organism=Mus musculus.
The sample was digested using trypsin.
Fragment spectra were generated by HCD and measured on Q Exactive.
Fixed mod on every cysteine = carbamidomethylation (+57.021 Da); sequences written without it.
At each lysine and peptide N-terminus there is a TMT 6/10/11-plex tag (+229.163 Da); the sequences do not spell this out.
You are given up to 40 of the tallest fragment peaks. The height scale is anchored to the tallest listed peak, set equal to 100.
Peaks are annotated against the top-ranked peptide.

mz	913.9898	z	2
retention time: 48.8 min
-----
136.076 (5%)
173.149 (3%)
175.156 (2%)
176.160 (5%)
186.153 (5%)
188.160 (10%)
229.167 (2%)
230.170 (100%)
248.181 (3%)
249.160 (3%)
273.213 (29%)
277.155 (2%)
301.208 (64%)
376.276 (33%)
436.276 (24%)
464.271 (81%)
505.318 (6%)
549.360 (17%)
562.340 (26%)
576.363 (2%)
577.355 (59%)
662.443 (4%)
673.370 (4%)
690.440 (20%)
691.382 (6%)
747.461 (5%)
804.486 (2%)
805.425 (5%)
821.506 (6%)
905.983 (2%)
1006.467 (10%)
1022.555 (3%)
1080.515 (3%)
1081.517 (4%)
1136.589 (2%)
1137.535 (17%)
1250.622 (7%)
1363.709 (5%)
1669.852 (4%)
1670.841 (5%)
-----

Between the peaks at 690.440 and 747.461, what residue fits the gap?
The difference is 57.021, which corresponds to glycine (G), residue mass 57.021.

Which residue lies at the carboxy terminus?
K, lysine.

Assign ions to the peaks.
y1 +K 376.276 | y2 +E 505.318 | y3 +G 562.340 | y4 +E 691.382 | y5 +N 805.425 | y7 +GW[Dioxidation] 1080.515 | y8 +G 1137.535 | y9 +L 1250.622 | y10 +L 1363.709 | b1 +A 301.208 | b2 +Y 464.271 | b3 +L 577.355 | b4 +L 690.440 | b5 +G 747.461 | b6 +G 804.486 | b7 +W[Dioxidation] 1022.555 | b8 +N 1136.589 | y4-18 673.370 | y6-17 1006.467 | a1 273.213 | a2 436.276 | a3 549.360 | a4 662.443 | internal YL-28 249.160 | internal YL 277.155 | imm Y 136.076 | tag ion 230.170 | y7+i 1081.517

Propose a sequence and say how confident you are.
AYLLGGW[Dioxidation]NEGEK, very likely

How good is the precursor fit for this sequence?
The computed m/z is 913.9881; the error is therefore +1.9 ppm.

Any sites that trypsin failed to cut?
Missed sites: 0.

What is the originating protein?
Kelch-like protein 31 (Klhl31, G3X9D8), residues 567 to 578.

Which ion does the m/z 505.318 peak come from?
You are looking at y2 at m/z 505.318, which corresponds to the last 2 residues (EK), charge 1+.